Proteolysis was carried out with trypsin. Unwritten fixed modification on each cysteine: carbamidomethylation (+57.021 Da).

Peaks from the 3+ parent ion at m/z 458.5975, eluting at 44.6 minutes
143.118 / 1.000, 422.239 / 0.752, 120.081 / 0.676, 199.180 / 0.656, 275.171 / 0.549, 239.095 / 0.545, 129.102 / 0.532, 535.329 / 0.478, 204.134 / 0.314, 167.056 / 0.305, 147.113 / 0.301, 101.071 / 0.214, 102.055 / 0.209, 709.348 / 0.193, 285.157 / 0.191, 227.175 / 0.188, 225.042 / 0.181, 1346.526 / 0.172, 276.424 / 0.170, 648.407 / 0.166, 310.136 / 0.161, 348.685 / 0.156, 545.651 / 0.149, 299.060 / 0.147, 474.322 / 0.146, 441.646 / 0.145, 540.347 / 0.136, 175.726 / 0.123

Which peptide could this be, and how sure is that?
GLNIQEAILFAGK
Confidence: 99%
Next best: none found

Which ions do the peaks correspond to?
101.071	Imm-Q
102.055	Imm-E
120.081	Imm-F
129.102	y1-H2O
143.118	a2
147.113	y1
199.180	internal IL-CO
204.134	y2
227.175	internal IL
275.171	y3
285.157	b3
422.239	y4
535.329	y5
648.407	y6
709.348	b7-NH3

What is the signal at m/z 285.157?
For m/z 285.157, the assignment is b3: the first 3 residues (GLN), charge 1+.